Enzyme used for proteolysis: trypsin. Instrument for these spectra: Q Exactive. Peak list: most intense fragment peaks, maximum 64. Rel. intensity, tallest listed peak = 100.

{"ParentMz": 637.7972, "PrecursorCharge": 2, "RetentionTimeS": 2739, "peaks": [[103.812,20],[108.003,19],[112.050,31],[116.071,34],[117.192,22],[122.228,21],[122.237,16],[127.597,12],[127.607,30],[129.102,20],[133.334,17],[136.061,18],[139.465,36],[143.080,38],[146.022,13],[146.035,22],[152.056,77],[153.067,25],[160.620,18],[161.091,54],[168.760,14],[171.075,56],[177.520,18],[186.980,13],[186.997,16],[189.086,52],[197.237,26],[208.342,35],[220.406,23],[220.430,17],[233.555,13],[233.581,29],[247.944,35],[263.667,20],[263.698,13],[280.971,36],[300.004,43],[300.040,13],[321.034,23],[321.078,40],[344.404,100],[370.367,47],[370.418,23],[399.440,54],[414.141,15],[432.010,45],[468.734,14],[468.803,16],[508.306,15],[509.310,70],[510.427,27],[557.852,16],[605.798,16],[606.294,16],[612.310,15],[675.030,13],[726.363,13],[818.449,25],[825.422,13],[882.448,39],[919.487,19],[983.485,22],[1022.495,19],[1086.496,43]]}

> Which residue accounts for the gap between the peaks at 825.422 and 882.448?
Delta = 57.026; match: glycine (G) (residue mass 57.021).

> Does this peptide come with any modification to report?
Yes, namely oxidation on M8.

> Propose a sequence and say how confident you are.
STCTGVEM[Oxidation]FRK (0.99)

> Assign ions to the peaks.
129.10 [y1-H2O]; 161.09 [a2]; 171.08 [b2-H2O]; 189.09 [b2]; 605.80 [p-CH4SO++]; 606.29 [p-CH4SO++ isotope]; 726.36 [y5]; 818.45 [y7-CH4SO]; 825.42 [y6]; 882.45 [y7]; 919.49 [y8-CH4SO]; 983.49 [y8]; 1022.50 [y9-CH4SO]; 1086.50 [y9]

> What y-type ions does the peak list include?
y5, y6, y7, y8 and y9.

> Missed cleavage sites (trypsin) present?
The peptide has 1, after R10.

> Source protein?
Elongation factor Tu (tufA, P0A6N3, Escherichia coli), residues 254 to 264.